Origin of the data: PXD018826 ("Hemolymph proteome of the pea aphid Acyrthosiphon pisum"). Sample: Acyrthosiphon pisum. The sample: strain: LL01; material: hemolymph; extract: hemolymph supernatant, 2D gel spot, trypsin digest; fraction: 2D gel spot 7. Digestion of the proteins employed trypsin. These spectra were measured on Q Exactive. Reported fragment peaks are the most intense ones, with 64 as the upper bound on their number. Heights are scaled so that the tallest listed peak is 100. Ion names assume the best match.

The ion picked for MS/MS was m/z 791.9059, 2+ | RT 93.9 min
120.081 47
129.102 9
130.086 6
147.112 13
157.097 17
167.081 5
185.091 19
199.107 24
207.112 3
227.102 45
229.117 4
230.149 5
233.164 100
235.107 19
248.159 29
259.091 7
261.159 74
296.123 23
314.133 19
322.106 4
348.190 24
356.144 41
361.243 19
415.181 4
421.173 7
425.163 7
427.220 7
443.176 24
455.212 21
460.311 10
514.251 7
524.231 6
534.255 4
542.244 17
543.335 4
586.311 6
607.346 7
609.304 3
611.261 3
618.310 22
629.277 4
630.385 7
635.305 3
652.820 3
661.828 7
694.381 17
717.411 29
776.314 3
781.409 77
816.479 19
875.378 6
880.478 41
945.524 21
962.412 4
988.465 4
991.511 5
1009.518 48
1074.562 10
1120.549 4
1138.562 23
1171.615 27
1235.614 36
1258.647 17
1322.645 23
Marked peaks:
147.112,y1+
248.159,y2+
361.243,y3+
460.311,y4+
607.346,y5+
694.381,y6+
781.409,y7+
880.478,y8+
1009.518,y9+
1138.562,y10+
1235.614,y11+
618.310,y11++
1322.645,y12+
661.828,y12++
261.159,b2+
348.190,b3+
129.102,y1-H2O+
130.086,y1-NH3+
230.149,y2-H2O+
717.411,y7-CH4SO+
816.479,y8-CH4SO+
945.524,y9-CH4SO+
991.511,y9-H2O+
1074.562,y10-CH4SO+
1120.549,y10-H2O+
1171.615,y11-CH4SO+
586.311,y11-CH4SO++
609.304,y11-H2O++
1258.647,y12-CH4SO+
652.820,y12-H2O++
233.164,a2+
157.097,SP-CO internal
167.081,SP-H2O internal
185.091,SP internal
199.107,PE-CO internal
207.112,FS-CO internal
227.102,PE internal
229.117,EV internal
235.107,FS internal
259.091,EE internal
296.123,SPE-H2O internal
314.133,SPE internal
322.106,SSM(ox) internal
356.144,PEE internal
421.173,VSSM(ox) internal
443.176,SPEE internal
455.212,PEEV internal
542.244,PEEVS internal
629.277,PEEVSS internal
120.081,F immonium
Candidate: IFSPEEVSSM(ox)VLTK
ID confidence: 99%
Precursor error: +0.8 ppm
Share of listed intensity explained: 94%
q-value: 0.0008
Protein match: Heat shock 70 kDa protein cognate 4 (A0A8R2A6W2)
Protein's organism: Acyrthosiphon pisum
Residues the ladder does not order: I1-F2